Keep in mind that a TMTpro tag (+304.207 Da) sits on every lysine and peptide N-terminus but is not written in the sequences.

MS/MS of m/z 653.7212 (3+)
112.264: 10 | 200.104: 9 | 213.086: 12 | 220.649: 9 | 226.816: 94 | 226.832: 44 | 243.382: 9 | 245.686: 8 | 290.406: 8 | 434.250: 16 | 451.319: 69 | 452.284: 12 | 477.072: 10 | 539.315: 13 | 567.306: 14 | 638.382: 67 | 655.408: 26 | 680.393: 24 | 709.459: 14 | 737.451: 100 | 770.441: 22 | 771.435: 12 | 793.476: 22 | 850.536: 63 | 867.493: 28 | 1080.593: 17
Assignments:
ion	m/z
int PD	213.09
y5²⁺	434.25
y1	451.32
b1	452.28
b2	539.32
b3	638.38
y3	655.41
a4	709.46
b4	737.45
y4	770.44
b5	850.54
y5	867.49
Assignment: FSVVILEPDGFK (prob. 99%)
Precursor mass error: +2.2 ppm
Cleavages seen: 9 of 11
Protein: Thiol:disulfide interchange protein (dsbD, Q6MIB0)
Species: Bdellovibrio bacteriovorus
Precursor neutral mass: 1958.142 Da
Stretches of unproven order: L6-E7, G10-F11

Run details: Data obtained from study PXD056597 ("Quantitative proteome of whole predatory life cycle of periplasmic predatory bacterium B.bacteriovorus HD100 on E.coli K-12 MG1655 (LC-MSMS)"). The sample comes from Bdellovibrio bacteriovorus HD100. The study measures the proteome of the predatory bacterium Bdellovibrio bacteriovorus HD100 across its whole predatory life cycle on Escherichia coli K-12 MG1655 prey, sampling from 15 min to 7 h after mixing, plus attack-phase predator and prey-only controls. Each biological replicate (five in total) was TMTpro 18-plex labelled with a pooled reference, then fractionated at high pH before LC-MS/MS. Protein cleavage by trypsin. Acquisition instrument: Orbitrap Fusion Lumos.